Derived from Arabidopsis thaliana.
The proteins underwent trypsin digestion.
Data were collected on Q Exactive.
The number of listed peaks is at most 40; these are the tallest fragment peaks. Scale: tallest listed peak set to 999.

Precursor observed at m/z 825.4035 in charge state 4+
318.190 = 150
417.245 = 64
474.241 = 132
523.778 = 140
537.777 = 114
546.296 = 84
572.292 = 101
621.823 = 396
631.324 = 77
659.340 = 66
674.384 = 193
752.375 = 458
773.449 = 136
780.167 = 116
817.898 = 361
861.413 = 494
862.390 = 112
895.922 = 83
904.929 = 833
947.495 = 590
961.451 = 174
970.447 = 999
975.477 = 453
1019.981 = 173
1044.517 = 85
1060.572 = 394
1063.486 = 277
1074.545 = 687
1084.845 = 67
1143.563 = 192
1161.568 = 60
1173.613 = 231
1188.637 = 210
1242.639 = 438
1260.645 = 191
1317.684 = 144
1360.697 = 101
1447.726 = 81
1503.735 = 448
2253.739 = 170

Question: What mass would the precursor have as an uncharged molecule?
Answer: Neutral mass: 3297.585 Da; formula: (m/z − 1.00728) × 4.

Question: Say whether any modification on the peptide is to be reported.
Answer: The answer is no.

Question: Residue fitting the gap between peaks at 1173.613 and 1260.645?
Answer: Observed 87.032, residue mass 87.032, matched to serine (S).

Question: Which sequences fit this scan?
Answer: {"LGFDEGKDIVVSVMSSMGEEQICAVKEVGGGK": "99%"}

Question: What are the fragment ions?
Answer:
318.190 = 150 none
417.245 = 64 y5
474.241 = 132 none
523.778 = 140 none
537.777 = 114 b10^2
546.296 = 84 none
572.292 = 101 none
621.823 = 396 b12-18^2
631.324 = 77 none
659.340 = 66 y13^2
674.384 = 193 y7
752.375 = 458 y15^2
773.449 = 136 y8
780.167 = 116 none
817.898 = 361 y16^2
861.413 = 494 y17^2
862.390 = 112 b8
895.922 = 83 y18-18^2
904.929 = 833 y18^2
947.495 = 590 y10
961.451 = 174 b27^3
970.447 = 999 y19^2
975.477 = 453 b9
1019.981 = 173 y20^2
1044.517 = 85 none
1060.572 = 394 y11
1063.486 = 277 y21^2
1074.545 = 687 b10
1084.845 = 67 none
1143.563 = 192 none
1161.568 = 60 none
1173.613 = 231 b11
1188.637 = 210 y12
1242.639 = 438 b12-18
1260.645 = 191 b12
1317.684 = 144 y13
1360.697 = 101 none
1447.726 = 81 none
1503.735 = 448 y15
2253.739 = 170 none

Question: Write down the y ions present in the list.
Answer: y5, y7, y8, y10, y11, y12, y13, y15, y16, y17, y18, y19, y20 and y21.